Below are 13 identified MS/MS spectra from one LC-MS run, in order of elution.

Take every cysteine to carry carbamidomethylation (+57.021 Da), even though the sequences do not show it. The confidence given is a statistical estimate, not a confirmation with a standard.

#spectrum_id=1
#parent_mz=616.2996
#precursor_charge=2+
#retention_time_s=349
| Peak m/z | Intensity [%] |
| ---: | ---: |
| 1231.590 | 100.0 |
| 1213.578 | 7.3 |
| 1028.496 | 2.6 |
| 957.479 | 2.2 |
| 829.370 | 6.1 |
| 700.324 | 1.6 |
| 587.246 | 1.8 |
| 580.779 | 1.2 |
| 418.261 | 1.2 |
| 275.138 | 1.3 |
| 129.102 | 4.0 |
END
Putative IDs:
  EGREDLEKANA, 90%
Chemical formula: C49H82N16O21
Calculated mass: 1230.5840 Da
Mass error: +0.5 ppm
Cleavages seen: 5 of 10
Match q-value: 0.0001
Fragment annotation:
  1231.590 precursor
  829.370 b(7)
  1028.496 b(9)
  957.479 b(8)
  587.246 b(5)
  700.324 b(6)
  275.138 y(3)

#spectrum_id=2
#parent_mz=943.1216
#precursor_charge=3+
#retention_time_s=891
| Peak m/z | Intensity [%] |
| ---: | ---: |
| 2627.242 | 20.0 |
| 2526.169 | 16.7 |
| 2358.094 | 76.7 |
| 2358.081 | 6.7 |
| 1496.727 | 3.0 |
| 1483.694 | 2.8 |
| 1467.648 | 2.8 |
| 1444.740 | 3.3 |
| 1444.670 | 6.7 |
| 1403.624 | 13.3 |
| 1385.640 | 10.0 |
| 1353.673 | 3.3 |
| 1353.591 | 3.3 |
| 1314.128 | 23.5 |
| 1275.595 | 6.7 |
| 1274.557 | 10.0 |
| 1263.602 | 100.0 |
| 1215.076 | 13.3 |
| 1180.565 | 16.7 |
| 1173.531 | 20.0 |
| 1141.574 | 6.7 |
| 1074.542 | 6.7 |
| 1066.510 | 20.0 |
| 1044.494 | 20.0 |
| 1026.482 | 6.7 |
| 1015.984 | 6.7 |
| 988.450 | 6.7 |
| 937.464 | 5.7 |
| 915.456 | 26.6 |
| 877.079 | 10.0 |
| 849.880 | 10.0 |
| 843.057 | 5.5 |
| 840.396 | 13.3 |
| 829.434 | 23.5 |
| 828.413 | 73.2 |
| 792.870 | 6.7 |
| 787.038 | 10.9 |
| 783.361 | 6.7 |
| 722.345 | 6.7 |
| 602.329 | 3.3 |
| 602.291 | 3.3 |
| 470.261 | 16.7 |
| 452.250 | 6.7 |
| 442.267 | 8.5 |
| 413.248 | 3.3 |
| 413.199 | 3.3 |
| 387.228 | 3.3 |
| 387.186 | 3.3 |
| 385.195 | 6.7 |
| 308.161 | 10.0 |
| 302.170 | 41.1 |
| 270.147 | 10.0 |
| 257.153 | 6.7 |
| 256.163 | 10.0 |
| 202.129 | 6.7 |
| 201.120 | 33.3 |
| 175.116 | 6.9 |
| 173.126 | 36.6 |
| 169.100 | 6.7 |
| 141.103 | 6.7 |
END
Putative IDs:
  TVTPAPETSEKPSVETEESPEALNER, 99%
Chemical formula: C118H191N31O49
Calculated mass: 2826.3407 Da
Mass error: +0.8 ppm
Cleavages seen: 14 of 25
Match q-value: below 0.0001
Fragment annotation:
  1263.602 y(23)(2+)
  2358.094 y(21)
  828.413 y(7)
  302.170 b(3)
  173.126 a(2)
  201.120 b(2)
  915.456 y(8)
  1314.128 y(24)(2+)
  1173.531 y(10)
  1044.494 y(9)
  1066.510 y(19)(2+)
  2627.242 y(24)
  470.261 b(5)
  2526.169 y(23)
  1403.624 y(12)
  1215.076 y(22)(2+)
  270.147 int. TPA
  1385.640 y(12)-H2O
  442.267 a(5)
  175.116 y(1)
  452.250 b(5)-H2O
  1015.984 y(18)(2+)
  1026.482 y(9)-H2O
  1141.574 b(11)
  937.464 precursor-NH3(3+)
  602.329 y(5)

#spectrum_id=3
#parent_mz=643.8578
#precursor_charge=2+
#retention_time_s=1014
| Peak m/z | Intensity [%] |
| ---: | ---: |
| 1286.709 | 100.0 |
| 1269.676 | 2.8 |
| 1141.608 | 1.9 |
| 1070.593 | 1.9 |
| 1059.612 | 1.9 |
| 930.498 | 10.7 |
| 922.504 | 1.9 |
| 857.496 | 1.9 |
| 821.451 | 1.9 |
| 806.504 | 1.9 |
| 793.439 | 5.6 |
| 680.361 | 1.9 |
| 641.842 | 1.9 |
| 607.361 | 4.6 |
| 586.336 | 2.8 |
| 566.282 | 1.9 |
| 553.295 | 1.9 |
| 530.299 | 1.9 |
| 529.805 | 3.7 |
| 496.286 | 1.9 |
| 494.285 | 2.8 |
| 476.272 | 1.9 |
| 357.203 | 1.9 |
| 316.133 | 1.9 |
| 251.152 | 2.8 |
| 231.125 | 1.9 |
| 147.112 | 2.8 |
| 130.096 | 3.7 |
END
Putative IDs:
  DLKHIDVTFAK, 99%
Chemical formula: C59H95N15O17
Calculated mass: 1285.7030 Da
Mass error: -1.5 ppm
Cleavages seen: 8 of 10
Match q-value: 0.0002
Fragment annotation:
  1286.709 precursor
  930.498 y(8)
  793.439 y(7)
  607.361 b(5)
  529.805 y(9)(2+)
  147.112 y(1)
  586.336 y(10)(2+)
  680.361 y(6)
  821.451 b(7)
  922.504 b(8)

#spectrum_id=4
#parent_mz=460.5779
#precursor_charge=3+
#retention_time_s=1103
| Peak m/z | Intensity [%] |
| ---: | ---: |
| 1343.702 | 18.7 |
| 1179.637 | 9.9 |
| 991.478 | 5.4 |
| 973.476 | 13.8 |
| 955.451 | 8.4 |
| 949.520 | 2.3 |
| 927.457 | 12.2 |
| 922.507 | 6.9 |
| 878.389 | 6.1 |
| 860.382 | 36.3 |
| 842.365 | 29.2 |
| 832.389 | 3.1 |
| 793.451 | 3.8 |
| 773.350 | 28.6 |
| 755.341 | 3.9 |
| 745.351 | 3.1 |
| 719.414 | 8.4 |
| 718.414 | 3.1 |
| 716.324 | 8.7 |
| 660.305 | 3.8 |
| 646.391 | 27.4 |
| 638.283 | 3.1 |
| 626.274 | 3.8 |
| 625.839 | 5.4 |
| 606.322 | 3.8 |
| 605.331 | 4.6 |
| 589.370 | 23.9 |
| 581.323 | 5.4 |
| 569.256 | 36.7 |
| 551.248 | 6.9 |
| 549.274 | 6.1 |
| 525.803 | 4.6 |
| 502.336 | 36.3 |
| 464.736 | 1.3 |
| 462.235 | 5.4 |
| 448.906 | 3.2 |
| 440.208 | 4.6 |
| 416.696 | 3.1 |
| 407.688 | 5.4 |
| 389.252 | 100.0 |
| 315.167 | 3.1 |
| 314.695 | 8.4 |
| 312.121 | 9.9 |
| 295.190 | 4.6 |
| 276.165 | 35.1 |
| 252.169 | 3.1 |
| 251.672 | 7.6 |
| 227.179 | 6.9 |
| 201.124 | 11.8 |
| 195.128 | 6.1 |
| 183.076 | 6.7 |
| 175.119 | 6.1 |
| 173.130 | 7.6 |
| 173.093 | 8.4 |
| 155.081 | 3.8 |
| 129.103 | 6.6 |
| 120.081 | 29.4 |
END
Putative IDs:
  EAEKEFGSLLTR, 99%
Chemical formula: C60H98N16O21
Calculated mass: 1378.7092 Da
Mass error: +1.9 ppm
Cleavages seen: 11 of 11
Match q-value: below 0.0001
Fragment annotation:
  389.252 y(3)
  569.256 b(5)-H2O
  860.382 b(8)-H2O
  502.336 y(4)
  276.165 y(2)
  120.081 F immonium
  773.350 b(7)-H2O
  646.391 y(6)
  589.370 y(5)
  973.476 b(9)-H2O
  201.124 int. SL
  312.121 b(3)-H2O
  1179.637 y(10)
  716.324 b(6)-H2O
  314.695 y(6)-H2O(2+)
  173.093 a(2)
  251.672 y(4)(2+)
  173.130 int. SL-CO
  922.507 y(8)
  183.076 b(2)-H2O
  878.389 b(8)
  175.119 y(1)
  195.128 y(3)(2+)
  462.235 int. KEFG
  581.323 y(10)-H2O(2+)
  991.478 b(9)
  625.839 y(11)(2+)
  440.208 b(4)-H2O
  295.190 y(5)(2+)
  525.803 y(9)(2+)
  793.451 y(7)

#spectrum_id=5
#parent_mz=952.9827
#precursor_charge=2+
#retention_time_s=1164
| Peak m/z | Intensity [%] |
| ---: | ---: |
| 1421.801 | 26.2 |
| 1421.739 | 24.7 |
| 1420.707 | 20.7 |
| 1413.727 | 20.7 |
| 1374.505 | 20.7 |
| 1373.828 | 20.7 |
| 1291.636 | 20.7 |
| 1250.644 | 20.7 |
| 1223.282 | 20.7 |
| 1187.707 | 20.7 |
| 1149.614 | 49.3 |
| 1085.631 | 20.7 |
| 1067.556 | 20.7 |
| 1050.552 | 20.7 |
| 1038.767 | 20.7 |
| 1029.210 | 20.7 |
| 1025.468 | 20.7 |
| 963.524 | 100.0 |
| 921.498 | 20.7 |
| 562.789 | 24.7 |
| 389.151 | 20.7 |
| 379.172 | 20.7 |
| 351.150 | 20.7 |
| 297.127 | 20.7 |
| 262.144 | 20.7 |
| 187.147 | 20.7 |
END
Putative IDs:
  YISQYTVSPFATRPM[Oxidation]K, 90%
Chemical formula: C87H133N21O25S
Calculated mass: 1903.9502 Da
Mass error: +0.3 ppm
Cleavages seen: 5 of 15
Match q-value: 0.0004
Fragment annotation:
  963.524 y(8)
  1149.614 y(10)
  1050.552 y(9)
  1250.644 y(11)
  1413.727 y(12)

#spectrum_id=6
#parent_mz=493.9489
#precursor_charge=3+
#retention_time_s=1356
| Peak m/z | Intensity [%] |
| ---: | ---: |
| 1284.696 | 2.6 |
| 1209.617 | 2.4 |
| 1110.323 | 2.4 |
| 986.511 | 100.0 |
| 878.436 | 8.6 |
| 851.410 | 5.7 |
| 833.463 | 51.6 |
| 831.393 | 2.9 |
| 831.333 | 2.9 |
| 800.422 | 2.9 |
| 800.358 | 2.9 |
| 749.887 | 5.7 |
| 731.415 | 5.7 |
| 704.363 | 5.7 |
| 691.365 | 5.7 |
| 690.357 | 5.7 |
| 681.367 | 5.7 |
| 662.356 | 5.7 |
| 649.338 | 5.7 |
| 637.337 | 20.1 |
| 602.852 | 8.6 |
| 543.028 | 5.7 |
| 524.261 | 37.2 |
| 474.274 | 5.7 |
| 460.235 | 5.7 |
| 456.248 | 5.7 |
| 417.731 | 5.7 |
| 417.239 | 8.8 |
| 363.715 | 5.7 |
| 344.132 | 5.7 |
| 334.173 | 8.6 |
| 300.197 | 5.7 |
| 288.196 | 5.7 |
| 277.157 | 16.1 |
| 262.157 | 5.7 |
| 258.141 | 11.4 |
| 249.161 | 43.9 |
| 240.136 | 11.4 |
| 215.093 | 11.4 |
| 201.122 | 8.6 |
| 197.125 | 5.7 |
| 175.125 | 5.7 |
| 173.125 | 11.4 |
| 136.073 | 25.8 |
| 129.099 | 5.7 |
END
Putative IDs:
  LYGTVLPVLPHDR, 90%
Chemical formula: C69H110N18O18
Calculated mass: 1478.8245 Da
Mass error: +0.2 ppm
Cleavages seen: 5 of 12
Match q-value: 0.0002
Fragment annotation:
  833.463 y(7)
  249.161 a(2)
  524.261 y(4)
  136.073 Y immonium
  637.337 y(5)
  277.157 b(2)
  417.239 y(7)(2+)
  334.173 b(3)

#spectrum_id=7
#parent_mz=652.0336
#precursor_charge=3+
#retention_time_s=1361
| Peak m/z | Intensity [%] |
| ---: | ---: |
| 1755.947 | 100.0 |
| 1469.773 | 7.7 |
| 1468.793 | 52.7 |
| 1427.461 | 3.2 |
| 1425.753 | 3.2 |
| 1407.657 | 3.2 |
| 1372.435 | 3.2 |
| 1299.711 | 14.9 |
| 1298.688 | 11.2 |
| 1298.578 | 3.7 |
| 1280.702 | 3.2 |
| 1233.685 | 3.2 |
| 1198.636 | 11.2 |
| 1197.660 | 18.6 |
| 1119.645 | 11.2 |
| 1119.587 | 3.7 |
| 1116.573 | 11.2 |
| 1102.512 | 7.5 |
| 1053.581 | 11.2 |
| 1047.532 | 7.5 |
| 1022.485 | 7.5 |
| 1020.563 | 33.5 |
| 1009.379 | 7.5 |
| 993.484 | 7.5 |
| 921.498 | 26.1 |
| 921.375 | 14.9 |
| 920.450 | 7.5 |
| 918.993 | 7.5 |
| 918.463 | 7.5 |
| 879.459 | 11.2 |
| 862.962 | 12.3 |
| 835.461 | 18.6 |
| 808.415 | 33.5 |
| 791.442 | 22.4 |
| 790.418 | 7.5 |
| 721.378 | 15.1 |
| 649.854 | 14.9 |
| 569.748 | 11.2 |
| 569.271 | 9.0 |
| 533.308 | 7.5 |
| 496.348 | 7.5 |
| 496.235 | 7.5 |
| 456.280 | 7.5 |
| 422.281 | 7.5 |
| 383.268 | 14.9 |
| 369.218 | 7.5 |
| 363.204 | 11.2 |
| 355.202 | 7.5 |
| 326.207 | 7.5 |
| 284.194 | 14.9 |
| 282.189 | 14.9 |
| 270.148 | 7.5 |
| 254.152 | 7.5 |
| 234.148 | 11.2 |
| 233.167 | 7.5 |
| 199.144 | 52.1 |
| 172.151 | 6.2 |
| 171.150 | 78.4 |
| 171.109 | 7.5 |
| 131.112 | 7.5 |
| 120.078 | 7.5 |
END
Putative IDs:
  VVSSLGLTGSTASSLTAFKK, 90%
Chemical formula: C86H148N22O29
Calculated mass: 1953.0783 Da
Mass error: +0.4 ppm
Cleavages seen: 7 of 19
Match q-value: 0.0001
Fragment annotation:
  1755.947 y(18)
  171.150 a(2)
  1468.793 y(15)
  199.144 b(2)
  791.442 y(16)(2+)
  1197.660 y(12)
  649.854 y(13)(2+)
  1053.581 y(10)
  1298.688 y(13)
  355.202 b(4)-H2O
  422.281 y(3)
  918.993 y(19)-H2O(2+)
  172.151 a(2) 13C
  1280.702 y(13)-H2O
Another precursor seems to contribute: AIVVLSTSGLTSR/2 at m/z 652.38, with b(3) 284.194, b(4) 383.268, b(5) 496.348, y(5) 533.308, y(7) 721.378, y(8) 808.415, y(9) 921.498, y(10) 1020.563

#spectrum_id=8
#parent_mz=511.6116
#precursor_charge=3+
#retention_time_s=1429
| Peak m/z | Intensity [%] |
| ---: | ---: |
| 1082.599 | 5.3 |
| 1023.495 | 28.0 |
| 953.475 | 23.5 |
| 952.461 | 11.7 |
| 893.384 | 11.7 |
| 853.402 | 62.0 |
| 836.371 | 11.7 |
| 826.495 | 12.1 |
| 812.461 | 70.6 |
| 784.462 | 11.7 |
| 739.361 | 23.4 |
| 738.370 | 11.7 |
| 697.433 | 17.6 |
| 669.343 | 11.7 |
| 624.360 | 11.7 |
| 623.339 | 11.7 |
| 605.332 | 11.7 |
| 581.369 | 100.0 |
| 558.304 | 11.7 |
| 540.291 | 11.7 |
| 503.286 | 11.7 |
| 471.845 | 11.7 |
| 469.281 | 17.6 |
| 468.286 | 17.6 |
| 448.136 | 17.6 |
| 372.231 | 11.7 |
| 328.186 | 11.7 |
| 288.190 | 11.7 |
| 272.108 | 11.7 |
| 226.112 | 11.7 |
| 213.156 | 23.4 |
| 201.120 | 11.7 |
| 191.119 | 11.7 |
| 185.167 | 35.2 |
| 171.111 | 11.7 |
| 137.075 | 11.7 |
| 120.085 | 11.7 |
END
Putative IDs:
  KLEPLVDDDTFLK, 90%
Chemical formula: C70H113N15O23
Calculated mass: 1531.8134 Da
Mass error: -0.3 ppm
Cleavages seen: 5 of 12
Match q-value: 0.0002
Fragment annotation:
  581.369 b(5)
  853.402 y(7)
  468.286 b(4)
  328.186 int. LVD
  605.332 y(5)-H2O
  623.339 y(5)
  738.370 y(6)
  836.371 y(7)-NH3
  952.461 y(8)

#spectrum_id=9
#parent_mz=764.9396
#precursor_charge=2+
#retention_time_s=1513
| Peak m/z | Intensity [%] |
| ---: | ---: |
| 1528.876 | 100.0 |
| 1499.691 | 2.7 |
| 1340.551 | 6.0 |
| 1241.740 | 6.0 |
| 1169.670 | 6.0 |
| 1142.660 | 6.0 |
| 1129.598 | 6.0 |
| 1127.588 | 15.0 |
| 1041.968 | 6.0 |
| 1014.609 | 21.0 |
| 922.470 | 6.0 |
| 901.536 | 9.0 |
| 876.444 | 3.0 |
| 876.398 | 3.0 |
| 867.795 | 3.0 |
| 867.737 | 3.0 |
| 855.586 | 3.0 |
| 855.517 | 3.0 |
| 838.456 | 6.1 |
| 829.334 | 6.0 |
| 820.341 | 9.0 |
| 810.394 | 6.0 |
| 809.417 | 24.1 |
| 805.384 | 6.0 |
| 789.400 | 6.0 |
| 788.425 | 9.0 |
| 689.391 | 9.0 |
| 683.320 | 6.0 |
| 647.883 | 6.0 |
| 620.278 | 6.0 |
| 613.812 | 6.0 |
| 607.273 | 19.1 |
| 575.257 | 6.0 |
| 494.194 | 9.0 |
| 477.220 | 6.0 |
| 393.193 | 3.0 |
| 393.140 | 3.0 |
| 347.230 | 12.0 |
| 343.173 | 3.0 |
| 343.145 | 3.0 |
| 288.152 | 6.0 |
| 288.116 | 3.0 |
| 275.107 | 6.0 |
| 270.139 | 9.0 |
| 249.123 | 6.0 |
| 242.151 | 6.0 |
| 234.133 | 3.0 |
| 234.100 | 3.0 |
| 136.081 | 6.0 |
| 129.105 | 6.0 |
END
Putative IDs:
  STVVQLLNNIGSKR, 90%
Chemical formula: C65H117N21O21
Calculated mass: 1527.8733 Da
Mass error: -5.6 ppm
Cleavages seen: 5 of 13
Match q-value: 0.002
Fragment annotation:
  1528.876 precursor
  1014.609 y(9)
  788.425 y(7)
  901.536 y(8)
  838.456 b(8)-NH3
  288.152 b(3)
  1142.660 y(10)
  1241.740 y(11)

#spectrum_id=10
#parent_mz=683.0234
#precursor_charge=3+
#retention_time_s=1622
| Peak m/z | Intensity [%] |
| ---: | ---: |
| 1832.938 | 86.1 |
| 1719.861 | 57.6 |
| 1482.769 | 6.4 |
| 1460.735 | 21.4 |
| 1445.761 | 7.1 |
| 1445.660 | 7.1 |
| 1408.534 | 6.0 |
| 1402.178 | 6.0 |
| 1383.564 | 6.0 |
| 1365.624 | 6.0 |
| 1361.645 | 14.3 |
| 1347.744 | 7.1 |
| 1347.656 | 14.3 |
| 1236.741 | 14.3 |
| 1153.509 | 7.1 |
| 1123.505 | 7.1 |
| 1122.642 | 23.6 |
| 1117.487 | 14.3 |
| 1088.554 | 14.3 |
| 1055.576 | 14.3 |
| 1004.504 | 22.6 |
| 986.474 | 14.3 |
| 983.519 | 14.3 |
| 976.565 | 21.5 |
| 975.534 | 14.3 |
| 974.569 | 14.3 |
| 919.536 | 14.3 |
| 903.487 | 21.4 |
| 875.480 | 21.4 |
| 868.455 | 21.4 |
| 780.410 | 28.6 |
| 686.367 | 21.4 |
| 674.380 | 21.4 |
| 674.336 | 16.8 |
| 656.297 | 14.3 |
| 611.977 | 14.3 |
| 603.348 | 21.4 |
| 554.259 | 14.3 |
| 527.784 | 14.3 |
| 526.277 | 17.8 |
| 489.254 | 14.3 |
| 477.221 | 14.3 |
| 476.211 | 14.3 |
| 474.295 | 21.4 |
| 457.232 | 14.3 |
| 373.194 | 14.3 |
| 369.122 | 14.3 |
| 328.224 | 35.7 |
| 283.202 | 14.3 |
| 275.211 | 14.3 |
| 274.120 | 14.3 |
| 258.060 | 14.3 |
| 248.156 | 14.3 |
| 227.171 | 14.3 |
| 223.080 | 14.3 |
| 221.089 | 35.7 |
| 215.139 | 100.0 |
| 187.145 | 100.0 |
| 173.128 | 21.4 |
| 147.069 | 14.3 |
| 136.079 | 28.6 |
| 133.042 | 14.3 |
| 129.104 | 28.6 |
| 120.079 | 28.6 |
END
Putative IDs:
  TLLCVLCQDDLIEAQKK, 99%
Chemical formula: C87H151N23O29S2
Calculated mass: 2046.0489 Da
Mass error: -0.3 ppm
Cleavages seen: 8 of 16
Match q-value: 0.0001
Fragment annotation:
  187.145 a(2)
  215.139 b(2)
  1832.938 y(15)
  1719.861 y(14)
  328.224 b(3)
  129.104 y(1)-H2O
  780.410 y(13)(2+)
  474.295 y(4)
  603.348 y(5)
  1460.735 y(12)
  674.336 y(11)(2+)
  133.042 C(cam) immonium
  275.211 y(2)
  373.194 int. LCV
  457.232 int. DDLI
  1347.656 y(11)

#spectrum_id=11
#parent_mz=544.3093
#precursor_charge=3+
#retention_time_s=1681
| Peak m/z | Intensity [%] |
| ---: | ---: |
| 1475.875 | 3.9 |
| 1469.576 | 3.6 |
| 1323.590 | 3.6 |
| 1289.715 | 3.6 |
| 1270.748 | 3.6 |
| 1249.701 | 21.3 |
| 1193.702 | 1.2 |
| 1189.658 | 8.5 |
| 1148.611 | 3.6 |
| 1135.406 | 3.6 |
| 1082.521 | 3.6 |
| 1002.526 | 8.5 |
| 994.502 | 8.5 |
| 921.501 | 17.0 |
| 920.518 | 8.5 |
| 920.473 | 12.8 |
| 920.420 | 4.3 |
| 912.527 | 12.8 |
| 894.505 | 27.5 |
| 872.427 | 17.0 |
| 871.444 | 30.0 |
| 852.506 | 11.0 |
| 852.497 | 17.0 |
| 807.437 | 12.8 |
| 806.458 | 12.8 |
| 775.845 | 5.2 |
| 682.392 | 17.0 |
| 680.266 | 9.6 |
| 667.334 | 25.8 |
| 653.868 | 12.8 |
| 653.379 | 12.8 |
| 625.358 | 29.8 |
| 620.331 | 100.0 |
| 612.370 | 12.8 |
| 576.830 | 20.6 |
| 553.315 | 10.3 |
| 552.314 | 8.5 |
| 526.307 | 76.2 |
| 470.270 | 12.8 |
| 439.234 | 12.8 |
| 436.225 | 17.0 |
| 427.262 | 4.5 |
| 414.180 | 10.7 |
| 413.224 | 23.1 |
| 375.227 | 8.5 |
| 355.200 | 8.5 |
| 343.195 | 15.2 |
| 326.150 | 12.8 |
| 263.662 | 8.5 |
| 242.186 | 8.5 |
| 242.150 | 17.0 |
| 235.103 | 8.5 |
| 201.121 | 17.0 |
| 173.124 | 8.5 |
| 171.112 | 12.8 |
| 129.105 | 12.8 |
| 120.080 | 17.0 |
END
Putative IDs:
  GALTVGIVNSVGSTLSR, 90%
Chemical formula: C69H123N21O24
Calculated mass: 1629.9050 Da
Mass error: +0.7 ppm
Cleavages seen: 7 of 16
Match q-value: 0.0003
Fragment annotation:
  620.331 y(6)
  894.505 b(10)-H2O
  242.150 b(3)
  343.195 b(4)
  612.370 b(7)
  920.473 y(9)
  912.527 b(10)
  1002.526 y(10)-NH3
  1189.658 y(12)

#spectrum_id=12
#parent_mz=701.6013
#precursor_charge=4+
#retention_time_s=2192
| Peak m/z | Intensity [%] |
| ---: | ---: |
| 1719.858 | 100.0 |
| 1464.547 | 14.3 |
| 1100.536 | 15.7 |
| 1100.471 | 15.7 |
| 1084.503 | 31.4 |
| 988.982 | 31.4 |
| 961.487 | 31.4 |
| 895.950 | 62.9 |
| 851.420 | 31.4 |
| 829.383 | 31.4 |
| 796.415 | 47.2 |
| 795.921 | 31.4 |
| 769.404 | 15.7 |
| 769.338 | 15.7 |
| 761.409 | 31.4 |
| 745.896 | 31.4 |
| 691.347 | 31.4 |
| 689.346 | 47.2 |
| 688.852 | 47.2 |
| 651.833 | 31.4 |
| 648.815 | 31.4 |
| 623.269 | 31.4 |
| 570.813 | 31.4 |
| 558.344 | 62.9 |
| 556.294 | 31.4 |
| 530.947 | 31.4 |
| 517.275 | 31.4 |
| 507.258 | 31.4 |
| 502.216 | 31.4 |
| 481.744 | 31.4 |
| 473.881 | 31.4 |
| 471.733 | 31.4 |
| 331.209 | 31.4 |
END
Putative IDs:
  LNEKDINDAAETLVDLSHDLEHGVR, 90%
Chemical formula: C118H191N35O44
Calculated mass: 2802.3784 Da
Mass error: -0.8 ppm
Cleavages seen: 8 of 24
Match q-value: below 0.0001
Fragment annotation:
  1719.858 y(15)
  895.950 y(16)(2+)
  688.852 y(12)(2+)
  796.415 y(14)(2+) 13C
  331.209 y(3)
  471.733 b(8)(2+)
  481.744 y(8)(2+)
  507.258 b(9)(2+)
  530.947 y(14)(3+)
  648.815 b(12)-H2O(2+)
  795.921 y(14)(2+)
  851.420 y(15)-H2O(2+)
  988.982 y(18)(2+)

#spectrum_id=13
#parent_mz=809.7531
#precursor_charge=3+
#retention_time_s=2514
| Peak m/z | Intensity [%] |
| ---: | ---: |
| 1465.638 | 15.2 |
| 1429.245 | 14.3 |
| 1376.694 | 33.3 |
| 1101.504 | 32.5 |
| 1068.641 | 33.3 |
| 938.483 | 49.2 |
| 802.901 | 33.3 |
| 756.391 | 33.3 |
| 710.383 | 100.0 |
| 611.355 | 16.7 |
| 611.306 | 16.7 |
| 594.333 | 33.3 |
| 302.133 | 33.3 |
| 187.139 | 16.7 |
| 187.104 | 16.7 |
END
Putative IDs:
  LLDDLWNKGYSAIDIVTSTFR, 90%
Chemical formula: C111H171N27O34
Calculated mass: 2426.2482 Da
Mass error: -4.4 ppm
Cleavages seen: 6 of 20
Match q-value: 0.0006
Fragment annotation:
  710.383 y(6)
  938.483 y(8)
  756.391 b(6)
  802.901 b(14)(2+)
  1376.694 b(12)
  611.306 y(5)

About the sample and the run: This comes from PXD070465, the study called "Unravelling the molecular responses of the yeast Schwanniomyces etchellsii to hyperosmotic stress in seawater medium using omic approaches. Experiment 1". The sample: organism: Schwanniomyces etchellsii; strain: CECT 11406; material: yeast cells. Enzyme: trypsin. Instrument for these spectra: TripleTOF 6600+.